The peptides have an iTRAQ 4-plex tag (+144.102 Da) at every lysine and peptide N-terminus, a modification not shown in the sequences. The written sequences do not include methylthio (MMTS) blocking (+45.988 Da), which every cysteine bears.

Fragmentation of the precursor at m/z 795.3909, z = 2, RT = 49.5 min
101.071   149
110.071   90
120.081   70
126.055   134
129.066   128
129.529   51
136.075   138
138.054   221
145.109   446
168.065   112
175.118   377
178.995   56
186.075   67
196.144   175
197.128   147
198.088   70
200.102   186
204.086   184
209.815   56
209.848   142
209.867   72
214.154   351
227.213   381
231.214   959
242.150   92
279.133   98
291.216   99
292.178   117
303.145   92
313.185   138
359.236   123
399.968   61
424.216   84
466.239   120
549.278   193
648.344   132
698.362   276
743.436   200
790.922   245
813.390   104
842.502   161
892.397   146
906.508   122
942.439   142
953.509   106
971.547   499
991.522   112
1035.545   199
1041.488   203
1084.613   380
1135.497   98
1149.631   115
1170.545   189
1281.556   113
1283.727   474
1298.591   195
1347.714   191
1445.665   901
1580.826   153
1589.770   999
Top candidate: FQEVEDVNYFR
Estimated probability: 99%
Chemical formula: C70[13C]3H104N17[15N]O22
Theoretical neutral mass: 1588.7644 Da
Precursor error: +1.8 ppm
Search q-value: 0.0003
Observed mass: 1588.767 Da
Fragment annotation: [(1589.770, "precursor+"), (145.109, "cleaved tag"), (175.118, "y1+"), (698.362, "y5+"), (1041.488, "y8+"), (1298.591, "y10+"), (549.278, "b3+"), (1170.545, "y9+"), (101.071, "immonium Q"), (942.439, "y7+"), (136.075, "immonium Y"), (648.344, "b4+"), (292.178, "b1+"), (1281.556, "y10-NH3+"), (813.390, "y6+"), (120.081, "immonium F")]

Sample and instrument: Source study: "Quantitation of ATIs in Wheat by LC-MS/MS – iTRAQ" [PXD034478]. Organisms in this study: Triticum aestivum and Triticum turgidum subsp. durum. Conditions of this sample: material: wholemeal flour (grain); extract: total extractable protein (50% 1-propanol, Tris-HCl, DTT), tryptic peptides; itraq mix: control cultivar (114, 116) and ATI-silenced line (115, 117). Digestion was done with trypsin. Note that the instrument was Q Exactive HF.